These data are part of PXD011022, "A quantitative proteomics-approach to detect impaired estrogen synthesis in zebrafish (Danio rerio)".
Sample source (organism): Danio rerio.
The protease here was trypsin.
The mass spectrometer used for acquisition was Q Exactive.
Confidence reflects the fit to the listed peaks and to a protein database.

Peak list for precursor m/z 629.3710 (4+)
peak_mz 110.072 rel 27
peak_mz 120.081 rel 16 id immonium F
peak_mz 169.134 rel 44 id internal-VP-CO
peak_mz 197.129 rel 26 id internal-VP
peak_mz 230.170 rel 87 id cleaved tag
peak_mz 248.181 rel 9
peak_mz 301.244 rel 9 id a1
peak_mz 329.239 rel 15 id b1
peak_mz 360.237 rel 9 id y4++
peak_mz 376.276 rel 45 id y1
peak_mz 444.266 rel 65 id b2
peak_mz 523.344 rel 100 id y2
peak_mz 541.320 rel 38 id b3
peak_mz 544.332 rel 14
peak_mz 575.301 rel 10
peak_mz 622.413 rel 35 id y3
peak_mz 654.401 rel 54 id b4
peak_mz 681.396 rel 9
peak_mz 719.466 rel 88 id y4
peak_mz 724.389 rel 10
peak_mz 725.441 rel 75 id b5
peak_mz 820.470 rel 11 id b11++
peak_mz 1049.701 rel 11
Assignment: (+229.16)-VDPLAIEAEK(+229.16)DGVPVFK(+229.16)
Certainty: 0.99
Mods: a TMT 6/10/11-plex tag on the N-terminus, a TMT 6/10/11-plex tag on K10 and a TMT 6/10/11-plex tag on K17
Formula: C108[13C]12H195N22[15N]3O32
Calculated monoisotopic mass: 2513.4714 Da
Explained intensity: 89%
Bonds covered: 10 of 16
Protein match: 10-formyltetrahydrofolate dehydrogenase (aldh1l1, E3NZ06)
Protein positions: 39-55
Stretches of unproven order: I6-D11, G12-V13